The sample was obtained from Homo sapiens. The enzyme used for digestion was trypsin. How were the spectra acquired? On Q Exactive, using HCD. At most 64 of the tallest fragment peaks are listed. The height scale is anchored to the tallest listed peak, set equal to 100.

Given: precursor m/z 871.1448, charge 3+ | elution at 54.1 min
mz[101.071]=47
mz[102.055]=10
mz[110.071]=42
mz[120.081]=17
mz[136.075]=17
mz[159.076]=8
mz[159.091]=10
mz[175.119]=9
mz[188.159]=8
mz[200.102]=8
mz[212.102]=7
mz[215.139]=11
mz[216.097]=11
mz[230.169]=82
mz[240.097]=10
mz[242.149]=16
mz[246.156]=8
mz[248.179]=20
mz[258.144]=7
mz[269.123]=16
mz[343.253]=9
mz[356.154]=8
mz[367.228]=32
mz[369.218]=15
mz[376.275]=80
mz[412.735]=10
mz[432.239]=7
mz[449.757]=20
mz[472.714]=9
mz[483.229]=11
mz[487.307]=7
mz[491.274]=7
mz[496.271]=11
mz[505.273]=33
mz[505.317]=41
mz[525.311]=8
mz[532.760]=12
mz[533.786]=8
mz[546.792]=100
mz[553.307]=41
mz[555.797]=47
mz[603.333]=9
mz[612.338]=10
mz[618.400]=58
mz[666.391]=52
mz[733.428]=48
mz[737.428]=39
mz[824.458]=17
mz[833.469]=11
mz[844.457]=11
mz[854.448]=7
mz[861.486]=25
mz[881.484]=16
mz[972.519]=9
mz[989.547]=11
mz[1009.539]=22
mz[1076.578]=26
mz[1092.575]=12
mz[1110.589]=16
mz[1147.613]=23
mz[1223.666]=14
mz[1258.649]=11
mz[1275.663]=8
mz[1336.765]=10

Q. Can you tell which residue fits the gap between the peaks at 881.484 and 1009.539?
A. The gap is 128.055, which matches glutamine (Q), residue mass 128.059.

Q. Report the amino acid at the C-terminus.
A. Lysine [K].

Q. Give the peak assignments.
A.
376.275 y1 +K[TMT6plex]
505.317 y2 +E
618.400 y3 +L
733.428 y4 +D
861.486 y5 +Q
989.547 y6 +Q
1076.578 y7 +S
1147.613 y8 +A
1275.663 y9 +Q
367.228 b1 +[TMT6plex]-H
553.307 b2 +W
666.391 b3 +I
737.428 b4 +A
369.218 b4++
824.458 b5 +S
412.735 b5++
881.484 b6 +G
1009.539 b7 +Q
505.273 b7++
1110.589 b8 +T
555.797 b8++
1223.666 b9 +L
612.338 b9++
1336.765 b10 +L
487.307 y2-H2O
844.457 y5-NH3
972.519 y6-NH3
1258.649 y9-NH3
432.239 b6-H2O++
496.271 b7-H2O++
1092.575 b8-H2O
546.792 b8-H2O++
603.333 b9-H2O++
525.311 a2
159.076 int AS
200.102 int QA
215.139 int TL
216.097 int SQ
242.149 int LQ
101.071 imm(Q)
102.055 imm(E)
110.071 imm(H)
159.091 imm(W)
230.169 whole tag

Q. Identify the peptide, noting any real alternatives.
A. {"[TMT6plex]-HWIASGQTLLQASQQDLEK[TMT6plex]": 0.99}

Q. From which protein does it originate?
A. Liprin-beta-1 (PPFIBP1, Q86W92), residues 670 to 688.

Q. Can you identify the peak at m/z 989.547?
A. m/z 989.547 is due to y6, that is, the last 6 residues (QQDLEK), charge 1+.

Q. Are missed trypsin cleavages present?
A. No.

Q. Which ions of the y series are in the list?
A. y1, y2, y3, y4, y5, y6, y7, y8 and y9.